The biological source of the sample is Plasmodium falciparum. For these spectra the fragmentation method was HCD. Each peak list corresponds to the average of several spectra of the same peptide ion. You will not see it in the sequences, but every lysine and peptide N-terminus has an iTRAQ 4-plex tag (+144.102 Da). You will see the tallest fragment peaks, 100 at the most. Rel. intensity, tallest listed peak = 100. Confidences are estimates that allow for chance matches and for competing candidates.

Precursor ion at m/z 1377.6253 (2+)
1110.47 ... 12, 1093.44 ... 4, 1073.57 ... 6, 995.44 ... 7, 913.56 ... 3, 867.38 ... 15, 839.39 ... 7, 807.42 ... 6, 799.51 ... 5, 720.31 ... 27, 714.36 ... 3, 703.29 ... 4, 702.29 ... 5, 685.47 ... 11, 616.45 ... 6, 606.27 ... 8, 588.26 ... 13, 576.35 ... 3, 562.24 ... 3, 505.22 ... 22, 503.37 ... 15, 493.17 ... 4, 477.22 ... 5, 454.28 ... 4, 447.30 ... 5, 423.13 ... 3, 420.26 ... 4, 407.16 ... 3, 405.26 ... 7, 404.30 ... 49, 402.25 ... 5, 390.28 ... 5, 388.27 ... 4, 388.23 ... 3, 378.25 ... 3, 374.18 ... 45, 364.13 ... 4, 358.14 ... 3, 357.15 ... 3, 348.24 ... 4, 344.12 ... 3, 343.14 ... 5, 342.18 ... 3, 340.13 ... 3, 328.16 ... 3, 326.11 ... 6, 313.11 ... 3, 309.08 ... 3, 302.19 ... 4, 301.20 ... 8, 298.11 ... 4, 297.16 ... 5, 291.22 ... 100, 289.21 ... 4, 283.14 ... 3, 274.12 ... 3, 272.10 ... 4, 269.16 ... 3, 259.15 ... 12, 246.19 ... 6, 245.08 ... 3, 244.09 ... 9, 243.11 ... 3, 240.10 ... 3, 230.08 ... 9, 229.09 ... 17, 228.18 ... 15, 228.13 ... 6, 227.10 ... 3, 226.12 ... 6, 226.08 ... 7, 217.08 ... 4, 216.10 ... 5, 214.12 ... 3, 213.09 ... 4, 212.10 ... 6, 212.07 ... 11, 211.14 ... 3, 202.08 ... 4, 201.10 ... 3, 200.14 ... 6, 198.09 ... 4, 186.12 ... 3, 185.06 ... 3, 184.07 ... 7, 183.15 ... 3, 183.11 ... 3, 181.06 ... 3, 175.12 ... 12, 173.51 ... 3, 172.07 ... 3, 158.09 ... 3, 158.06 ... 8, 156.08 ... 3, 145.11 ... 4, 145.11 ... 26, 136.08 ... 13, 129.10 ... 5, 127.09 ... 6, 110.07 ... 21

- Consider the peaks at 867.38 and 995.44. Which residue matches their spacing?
  Taking the difference yields 128.06, in agreement with glutamine (Q), residue mass 128.06.

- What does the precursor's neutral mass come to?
  Taking the proton mass 1.00728 off the m/z and then multiplying by 2 gives 2753.236 Da.

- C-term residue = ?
  Residue: lysine (K).

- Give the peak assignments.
  291.22 -> y1 +K, 404.30 -> y2 +L, 503.37 -> y3 +V, 616.45 -> y4 +L, 259.15 -> b1 +N, 374.18 -> b2 +D, 505.22 -> b3 +M, 606.27 -> b4 +T, 720.31 -> b5 +N, 867.38 -> b6 +F, 995.44 -> b7 +Q, 1110.47 -> b8 +D, 685.47 -> y5-H3PO4, 799.51 -> y6-H3PO4, 913.56 -> y7-H3PO4, 357.15 -> b2-NH3, 588.26 -> b4-H2O, 702.29 -> b5-H2O, 703.29 -> b5-NH3, 1093.44 -> b8-NH3, 477.22 -> a3, 839.39 -> a6, 198.09 -> internal TN-H2O, 201.10 -> internal NN-CO, 216.10 -> internal TN, 229.09 -> internal NN, 243.11 -> internal QN, 244.09 -> internal QD, 343.14 -> internal NNN, 407.16 -> internal QDY, 136.08 -> immonium Y, 145.11 -> cleaved tag

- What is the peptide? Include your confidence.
  NDMTNFQDYQNNNNNS(+79.97)LVLK - high

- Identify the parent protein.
  Multidrug resistance protein 1 (PF3D7_0523000, Q7K6A5), residues 1189 to 1208.